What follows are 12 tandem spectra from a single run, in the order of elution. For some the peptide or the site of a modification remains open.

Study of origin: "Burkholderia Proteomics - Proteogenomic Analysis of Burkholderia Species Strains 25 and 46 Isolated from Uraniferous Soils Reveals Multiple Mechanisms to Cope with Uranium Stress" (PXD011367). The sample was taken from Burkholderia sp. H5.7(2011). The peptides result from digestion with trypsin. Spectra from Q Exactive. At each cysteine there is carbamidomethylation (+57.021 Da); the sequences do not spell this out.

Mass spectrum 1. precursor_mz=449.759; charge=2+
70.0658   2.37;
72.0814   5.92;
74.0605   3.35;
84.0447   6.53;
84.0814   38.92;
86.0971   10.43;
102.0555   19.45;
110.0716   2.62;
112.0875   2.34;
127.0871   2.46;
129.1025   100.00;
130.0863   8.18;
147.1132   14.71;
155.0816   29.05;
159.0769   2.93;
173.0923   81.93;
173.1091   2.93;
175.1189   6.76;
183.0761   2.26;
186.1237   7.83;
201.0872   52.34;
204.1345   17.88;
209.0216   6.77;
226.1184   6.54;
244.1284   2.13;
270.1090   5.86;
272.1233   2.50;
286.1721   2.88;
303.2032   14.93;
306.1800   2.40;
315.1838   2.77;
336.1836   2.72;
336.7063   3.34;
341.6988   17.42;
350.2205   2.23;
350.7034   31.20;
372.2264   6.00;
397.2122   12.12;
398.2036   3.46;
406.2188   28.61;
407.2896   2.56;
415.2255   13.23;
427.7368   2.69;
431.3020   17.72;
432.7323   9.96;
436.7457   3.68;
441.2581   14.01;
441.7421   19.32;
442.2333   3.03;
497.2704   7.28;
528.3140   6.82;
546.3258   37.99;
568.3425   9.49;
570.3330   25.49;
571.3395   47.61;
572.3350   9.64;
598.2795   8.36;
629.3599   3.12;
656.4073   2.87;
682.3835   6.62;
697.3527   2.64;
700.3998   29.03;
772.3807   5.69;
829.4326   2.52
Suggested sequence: unassigned

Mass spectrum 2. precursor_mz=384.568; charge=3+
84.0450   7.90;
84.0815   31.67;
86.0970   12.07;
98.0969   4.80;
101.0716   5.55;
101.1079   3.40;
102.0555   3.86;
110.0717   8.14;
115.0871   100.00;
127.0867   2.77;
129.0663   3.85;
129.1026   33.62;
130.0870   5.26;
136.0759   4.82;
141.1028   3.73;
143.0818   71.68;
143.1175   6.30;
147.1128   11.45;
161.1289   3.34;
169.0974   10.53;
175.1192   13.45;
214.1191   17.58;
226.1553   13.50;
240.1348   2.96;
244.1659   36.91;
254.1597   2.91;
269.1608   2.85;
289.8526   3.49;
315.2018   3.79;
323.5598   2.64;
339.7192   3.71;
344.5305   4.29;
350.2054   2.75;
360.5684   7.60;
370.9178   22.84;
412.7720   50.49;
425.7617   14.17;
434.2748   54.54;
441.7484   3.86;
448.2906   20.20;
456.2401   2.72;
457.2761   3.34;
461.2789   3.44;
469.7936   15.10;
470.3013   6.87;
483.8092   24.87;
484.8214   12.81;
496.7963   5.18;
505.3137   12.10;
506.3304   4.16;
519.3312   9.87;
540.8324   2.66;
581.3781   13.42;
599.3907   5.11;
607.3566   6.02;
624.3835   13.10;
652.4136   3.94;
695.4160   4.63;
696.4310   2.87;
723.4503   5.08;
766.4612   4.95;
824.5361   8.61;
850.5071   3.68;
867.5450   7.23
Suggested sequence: NVAHLRWKK (70%)
Fragment ions: 434.2748 (y6++); 129.1026 (y1-H2O+); 84.0815 (Imm-K-NH3); 214.1191 (b2+); 469.7936 (y7++); 425.7617 (y6-NH3++); 86.0970 (Imm-L/I); 147.1128 (y1+); 519.3312 (y8++); 110.0717 (Imm-H); 867.5450 (y6+); 130.0870 (y1-NH3+); 850.5071 (y6-NH3+); 289.8526 (y6+++); 461.2789 (y3+); 101.1079 (Imm-K)

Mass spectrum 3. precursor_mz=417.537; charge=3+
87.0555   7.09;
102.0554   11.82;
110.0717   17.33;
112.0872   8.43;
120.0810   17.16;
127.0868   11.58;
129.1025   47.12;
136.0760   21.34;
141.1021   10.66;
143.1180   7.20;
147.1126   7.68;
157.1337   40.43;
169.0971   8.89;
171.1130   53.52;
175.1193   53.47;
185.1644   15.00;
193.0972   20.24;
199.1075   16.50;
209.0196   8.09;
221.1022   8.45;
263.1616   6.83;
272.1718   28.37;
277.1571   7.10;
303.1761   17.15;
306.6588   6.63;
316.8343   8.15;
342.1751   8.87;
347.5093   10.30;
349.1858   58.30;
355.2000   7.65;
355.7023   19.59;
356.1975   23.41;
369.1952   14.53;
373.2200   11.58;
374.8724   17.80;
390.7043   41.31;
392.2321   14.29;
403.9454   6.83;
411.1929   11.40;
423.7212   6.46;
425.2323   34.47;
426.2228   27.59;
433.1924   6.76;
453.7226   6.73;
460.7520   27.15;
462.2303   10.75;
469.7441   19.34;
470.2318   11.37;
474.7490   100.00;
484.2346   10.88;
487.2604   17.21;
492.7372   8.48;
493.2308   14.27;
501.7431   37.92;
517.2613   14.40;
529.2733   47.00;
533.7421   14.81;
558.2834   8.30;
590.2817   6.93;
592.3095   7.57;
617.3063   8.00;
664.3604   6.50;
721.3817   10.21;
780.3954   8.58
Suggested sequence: AIREM[+15.9949]M[+15.9949]NTPR (90%)
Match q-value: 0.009
Fragment ions: 175.1193 (y1+); 157.1337 (a2+); 501.7431 (y8-CH4SO++); 272.1718 (y2+); 356.1975 (y3-NH3+); 487.2604 (y4+); 533.7421 (y8++); 102.0554 (Imm-E); 373.2200 (y3+); 470.2318 (y4-NH3+); 112.0872 (Imm-R-NH3); 558.2834 (y9-CH4SO++); 617.3063 (b5+); 87.0555 (Imm-N); 590.2817 (y9++)

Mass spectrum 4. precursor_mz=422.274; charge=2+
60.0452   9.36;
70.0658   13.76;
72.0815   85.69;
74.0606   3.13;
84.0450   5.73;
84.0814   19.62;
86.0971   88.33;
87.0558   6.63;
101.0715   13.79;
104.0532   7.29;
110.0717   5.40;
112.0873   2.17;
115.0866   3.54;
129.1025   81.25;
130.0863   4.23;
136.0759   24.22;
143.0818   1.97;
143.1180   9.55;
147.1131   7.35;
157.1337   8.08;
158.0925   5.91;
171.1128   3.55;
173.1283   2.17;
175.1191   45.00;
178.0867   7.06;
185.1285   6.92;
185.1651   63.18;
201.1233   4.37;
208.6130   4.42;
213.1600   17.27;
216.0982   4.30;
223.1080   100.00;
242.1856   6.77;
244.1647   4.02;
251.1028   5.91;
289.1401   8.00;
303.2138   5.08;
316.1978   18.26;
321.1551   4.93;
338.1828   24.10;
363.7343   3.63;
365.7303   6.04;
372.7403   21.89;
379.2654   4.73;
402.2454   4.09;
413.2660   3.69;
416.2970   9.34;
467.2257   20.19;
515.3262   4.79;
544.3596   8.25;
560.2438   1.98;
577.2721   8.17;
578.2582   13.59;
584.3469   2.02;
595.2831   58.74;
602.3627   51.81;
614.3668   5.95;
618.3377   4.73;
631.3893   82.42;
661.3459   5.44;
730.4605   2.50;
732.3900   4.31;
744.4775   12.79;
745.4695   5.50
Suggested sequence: VLSQLKR (95%)
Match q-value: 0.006
Fragment ions: 86.0971 (Imm-L/I); 72.0815 (Imm-V); 631.3893 (y5+); 185.1651 (a2+); 175.1191 (y1+); 372.7403 (y6++); 84.0814 (Imm-K-NH3); 316.1978 (y5++); 213.1600 (b2+); 101.0715 (Imm-Q); 744.4775 (y6+); 60.0452 (Imm-S); 416.2970 (y3+); 544.3596 (y4+); 242.1856 (internal LK); 614.3668 (y5-NH3+); 158.0925 (y1-NH3+); 84.0450 (Imm-Q-NH3); 303.2138 (y2+); 201.1233 (internal LS); 216.0982 (internal SQ); 413.2660 (p-H2O++); 363.7343 (y6-H2O++); 173.1283 (internal LS-CO); 112.0873 (Imm-R-NH3)

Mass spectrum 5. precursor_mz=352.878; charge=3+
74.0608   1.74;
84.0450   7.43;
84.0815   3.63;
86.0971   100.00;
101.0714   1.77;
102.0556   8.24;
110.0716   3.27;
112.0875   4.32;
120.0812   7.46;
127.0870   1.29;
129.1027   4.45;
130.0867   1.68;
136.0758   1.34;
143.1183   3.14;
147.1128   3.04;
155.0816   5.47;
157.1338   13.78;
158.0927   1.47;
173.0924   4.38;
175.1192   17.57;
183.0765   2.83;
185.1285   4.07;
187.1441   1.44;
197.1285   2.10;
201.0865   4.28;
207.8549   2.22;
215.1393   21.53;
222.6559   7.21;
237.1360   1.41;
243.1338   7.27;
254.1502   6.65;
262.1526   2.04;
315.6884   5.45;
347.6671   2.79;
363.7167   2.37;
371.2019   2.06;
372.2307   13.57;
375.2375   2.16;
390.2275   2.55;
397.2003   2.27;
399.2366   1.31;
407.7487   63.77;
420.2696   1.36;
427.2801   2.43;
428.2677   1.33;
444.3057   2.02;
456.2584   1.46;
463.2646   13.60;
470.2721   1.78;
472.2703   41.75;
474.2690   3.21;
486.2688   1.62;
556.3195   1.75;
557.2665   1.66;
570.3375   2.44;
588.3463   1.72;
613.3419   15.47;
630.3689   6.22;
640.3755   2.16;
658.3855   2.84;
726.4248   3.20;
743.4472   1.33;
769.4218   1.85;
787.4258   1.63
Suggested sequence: LEALGELRR (95%)
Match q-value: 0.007
Fragment ions: 86.0971 (Imm-L/I); 407.7487 (y7++); 472.2703 (y8++); 215.1393 (a2+); 175.1192 (y1+); 613.3419 (y5-NH3+); 157.1338 (internal AL-CO); 463.2646 (y8-H2O++); 372.2307 (y6++); 102.0556 (Imm-E); 84.0450 (Imm-E-H2O); 243.1338 (b2+); 222.6559 (y3++); 630.3689 (y5+); 315.6884 (y5++); 173.0924 (internal EA-CO); 112.0875 (Imm-R-NH3); 201.0865 (internal EA); 185.1285 (internal AL); 726.4248 (y6-NH3+); 183.0765 (internal EA-H2O); 427.2801 (y3-NH3+); 363.7167 (y6-NH3++); 444.3057 (y3+); 556.3195 (y4-NH3+); 158.0927 (y1-NH3+); 456.2584 (internal GELR); 743.4472 (y6+); 399.2366 (y7-NH3++)

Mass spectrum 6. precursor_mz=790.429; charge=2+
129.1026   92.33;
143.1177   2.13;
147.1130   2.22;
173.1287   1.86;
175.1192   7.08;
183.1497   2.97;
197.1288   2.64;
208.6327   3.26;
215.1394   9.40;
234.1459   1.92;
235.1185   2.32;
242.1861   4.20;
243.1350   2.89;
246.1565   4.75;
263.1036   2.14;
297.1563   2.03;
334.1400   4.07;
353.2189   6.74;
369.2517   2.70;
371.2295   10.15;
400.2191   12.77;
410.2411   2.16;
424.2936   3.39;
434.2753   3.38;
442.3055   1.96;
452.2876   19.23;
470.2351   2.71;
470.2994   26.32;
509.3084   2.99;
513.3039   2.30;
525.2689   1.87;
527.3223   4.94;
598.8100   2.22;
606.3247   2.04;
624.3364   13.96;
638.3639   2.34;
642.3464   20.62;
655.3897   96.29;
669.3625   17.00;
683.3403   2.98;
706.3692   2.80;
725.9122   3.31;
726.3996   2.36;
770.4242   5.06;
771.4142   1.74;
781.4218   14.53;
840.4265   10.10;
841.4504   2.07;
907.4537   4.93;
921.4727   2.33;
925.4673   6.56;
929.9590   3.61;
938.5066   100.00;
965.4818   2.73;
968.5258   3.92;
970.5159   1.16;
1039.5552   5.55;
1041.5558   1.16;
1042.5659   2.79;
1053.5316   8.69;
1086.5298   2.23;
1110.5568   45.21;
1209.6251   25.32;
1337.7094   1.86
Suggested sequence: not identified

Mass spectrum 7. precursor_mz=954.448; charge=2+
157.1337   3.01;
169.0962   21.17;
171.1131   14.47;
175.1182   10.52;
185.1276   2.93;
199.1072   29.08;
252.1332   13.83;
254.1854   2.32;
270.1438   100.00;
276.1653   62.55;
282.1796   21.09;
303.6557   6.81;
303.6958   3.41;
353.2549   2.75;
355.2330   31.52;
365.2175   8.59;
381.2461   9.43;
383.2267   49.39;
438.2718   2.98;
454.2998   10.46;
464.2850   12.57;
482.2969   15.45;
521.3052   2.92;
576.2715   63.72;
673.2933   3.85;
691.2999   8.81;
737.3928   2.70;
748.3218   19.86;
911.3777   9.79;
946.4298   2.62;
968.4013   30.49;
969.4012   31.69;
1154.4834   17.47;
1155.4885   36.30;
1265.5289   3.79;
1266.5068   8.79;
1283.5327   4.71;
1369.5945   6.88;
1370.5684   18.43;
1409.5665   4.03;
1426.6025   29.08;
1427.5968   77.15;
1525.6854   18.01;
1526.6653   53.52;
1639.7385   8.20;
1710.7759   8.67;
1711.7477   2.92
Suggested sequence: no reliable match

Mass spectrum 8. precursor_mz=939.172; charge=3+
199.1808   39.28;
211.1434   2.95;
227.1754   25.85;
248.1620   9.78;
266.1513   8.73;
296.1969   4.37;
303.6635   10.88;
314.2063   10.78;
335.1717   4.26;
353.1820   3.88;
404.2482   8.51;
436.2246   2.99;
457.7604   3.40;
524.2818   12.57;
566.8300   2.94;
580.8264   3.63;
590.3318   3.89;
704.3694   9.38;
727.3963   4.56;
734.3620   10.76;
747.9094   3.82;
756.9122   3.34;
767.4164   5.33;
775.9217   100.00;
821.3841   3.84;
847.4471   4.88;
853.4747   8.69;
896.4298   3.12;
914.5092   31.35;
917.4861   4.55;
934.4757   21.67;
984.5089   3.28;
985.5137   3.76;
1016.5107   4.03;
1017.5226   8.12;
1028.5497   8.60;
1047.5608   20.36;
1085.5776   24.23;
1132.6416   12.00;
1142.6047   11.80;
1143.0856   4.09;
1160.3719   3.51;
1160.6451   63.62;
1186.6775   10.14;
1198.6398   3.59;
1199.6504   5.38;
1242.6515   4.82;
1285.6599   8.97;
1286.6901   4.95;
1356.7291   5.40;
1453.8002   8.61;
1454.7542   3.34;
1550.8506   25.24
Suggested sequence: not identified

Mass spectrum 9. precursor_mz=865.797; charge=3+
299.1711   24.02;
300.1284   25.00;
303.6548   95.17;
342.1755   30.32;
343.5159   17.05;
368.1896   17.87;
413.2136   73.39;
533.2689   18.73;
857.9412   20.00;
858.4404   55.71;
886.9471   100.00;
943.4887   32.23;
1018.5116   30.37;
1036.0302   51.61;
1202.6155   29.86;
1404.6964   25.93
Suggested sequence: LNNAINALGPVNMAALDELKAASER (90%)
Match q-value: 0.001
Fragment ions: 413.2136 (b4+); 1018.5116 (y9+); 342.1755 (b3+); 1202.6155 (y11+); 1404.6964 (y13+); 300.1284 (internal NNA); 299.1711 (internal NAI); 857.9412 (y16++); 533.2689 (y5+); 368.1896 (internal GPVN)

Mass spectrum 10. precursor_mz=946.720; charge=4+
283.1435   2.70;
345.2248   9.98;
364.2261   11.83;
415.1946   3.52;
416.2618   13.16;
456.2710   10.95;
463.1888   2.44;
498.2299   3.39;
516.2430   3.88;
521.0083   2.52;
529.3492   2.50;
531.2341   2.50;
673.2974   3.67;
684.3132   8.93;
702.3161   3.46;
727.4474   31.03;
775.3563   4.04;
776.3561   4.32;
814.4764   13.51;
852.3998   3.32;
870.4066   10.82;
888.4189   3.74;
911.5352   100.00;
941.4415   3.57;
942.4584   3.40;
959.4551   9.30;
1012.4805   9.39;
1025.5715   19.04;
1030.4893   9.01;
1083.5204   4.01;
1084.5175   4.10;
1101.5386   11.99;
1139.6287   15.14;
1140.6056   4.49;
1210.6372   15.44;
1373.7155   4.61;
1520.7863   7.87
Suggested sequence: no peptide assigned

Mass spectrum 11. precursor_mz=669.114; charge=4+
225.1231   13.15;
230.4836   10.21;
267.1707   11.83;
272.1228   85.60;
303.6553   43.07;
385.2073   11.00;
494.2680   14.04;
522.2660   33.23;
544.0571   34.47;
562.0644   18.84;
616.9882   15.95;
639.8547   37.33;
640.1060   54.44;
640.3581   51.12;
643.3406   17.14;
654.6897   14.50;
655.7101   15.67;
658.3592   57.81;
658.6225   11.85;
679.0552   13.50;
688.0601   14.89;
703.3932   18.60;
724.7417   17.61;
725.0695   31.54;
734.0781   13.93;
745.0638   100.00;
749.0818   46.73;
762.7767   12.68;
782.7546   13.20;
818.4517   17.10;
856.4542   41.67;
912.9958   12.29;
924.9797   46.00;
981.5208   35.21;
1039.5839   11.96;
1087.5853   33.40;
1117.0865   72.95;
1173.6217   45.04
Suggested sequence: no confident match

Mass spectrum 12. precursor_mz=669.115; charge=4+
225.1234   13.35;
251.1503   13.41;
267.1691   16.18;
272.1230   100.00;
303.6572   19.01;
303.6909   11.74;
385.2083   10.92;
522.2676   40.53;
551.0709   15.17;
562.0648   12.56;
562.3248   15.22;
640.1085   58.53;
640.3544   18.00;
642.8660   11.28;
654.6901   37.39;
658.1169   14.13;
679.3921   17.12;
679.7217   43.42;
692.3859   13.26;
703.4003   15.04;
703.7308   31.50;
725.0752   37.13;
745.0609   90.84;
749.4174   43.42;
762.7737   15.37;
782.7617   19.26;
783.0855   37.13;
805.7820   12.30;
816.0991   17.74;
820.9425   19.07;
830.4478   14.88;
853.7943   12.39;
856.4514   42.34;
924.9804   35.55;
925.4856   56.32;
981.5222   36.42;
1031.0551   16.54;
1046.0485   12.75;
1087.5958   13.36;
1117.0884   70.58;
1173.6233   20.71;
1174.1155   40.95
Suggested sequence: unknown